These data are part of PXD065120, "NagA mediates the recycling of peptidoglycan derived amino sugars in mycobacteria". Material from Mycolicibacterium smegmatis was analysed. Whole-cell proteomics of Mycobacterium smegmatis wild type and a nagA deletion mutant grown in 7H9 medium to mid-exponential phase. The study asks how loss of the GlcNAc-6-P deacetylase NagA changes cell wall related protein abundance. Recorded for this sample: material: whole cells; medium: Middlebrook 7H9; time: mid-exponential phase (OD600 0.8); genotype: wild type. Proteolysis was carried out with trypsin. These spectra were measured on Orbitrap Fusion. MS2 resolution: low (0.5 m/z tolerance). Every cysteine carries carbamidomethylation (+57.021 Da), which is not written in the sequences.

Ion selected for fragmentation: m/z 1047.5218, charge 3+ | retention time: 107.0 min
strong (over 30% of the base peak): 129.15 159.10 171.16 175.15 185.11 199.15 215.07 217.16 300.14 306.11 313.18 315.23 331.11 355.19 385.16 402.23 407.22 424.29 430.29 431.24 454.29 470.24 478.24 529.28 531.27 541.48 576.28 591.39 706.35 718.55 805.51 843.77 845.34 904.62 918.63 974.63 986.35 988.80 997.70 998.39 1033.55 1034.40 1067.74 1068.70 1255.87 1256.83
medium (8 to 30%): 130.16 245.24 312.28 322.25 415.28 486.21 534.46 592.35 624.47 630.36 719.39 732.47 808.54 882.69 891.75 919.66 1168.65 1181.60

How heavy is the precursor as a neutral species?
3139.544 Da = 3 × (m/z − 1.00728).

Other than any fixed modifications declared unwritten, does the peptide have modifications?
No, nothing to report.

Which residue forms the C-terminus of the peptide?
Arginine, written R.

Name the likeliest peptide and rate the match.
DTNVVTPSGLDAPGMPFWSTPHDLAVIFR, probability 99%

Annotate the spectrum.
* 175.15 = y1 +R
* 322.25 = y2 +F
* 534.46 = y4 +VI
* 718.55 = y6 +LA
* 1067.74 = y9 +PHD
* 1168.65 = y10 +T
* 1255.87 = y11 +S
* 843.77 = y14²⁺ +PFW
* 986.35 = y17²⁺ +PGM
* 217.16 = b2 +DT
* 331.11 = b3 +N
* 430.29 = b4 +V
* 529.28 = b5 +V
* 630.36 = b6 +T
* 159.10 = imm(W)
* 431.24 = b4 isotope
* 719.39 = y6 isotope
* 1068.70 = y9 isotope
* 1256.83 = y11 isotope

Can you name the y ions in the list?
y1, y2, y4, y6, y9, y10, y11, y14 and y17.

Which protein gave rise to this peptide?
D-alanyl-D-alanine carboxypeptidase (MSMEG_2433, A0QV35), residues 162 to 190.

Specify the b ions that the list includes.
b2, b3, b4, b5 and b6.